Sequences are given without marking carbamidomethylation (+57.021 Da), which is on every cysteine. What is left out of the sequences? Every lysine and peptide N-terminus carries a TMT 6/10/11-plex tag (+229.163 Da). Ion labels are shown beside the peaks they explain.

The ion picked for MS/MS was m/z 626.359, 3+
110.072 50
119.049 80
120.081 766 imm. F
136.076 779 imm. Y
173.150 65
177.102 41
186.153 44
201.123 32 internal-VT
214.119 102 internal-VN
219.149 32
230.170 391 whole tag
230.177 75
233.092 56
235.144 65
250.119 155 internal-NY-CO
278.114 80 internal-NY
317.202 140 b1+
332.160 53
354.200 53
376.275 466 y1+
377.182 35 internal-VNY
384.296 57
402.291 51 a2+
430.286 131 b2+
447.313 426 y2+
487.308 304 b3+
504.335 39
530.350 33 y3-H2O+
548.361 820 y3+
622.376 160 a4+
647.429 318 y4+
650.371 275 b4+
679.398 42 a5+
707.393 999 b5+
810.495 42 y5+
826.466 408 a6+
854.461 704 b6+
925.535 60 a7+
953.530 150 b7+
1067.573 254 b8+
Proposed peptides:
1) SLGYGFVNYVTAK (very strong)
Mods: only the fixed ones
Explained intensity: 92%
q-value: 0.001
From protein: ELAV-like protein 1 (ELAVL1, Q15717)
Position in protein: 60-72
Taxon: Homo sapiens
Observed mass: 1876.055 Da
Order not fixed by the main ion series: none

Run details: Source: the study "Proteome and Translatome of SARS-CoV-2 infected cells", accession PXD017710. The origin of the sample is Homo sapiens. Sample details: run type: fraction series; material: cells; fraction: 7. Digestion of the proteins employed trypsin. Spectra were recorded on Q Exactive HF using HCD fragmentation.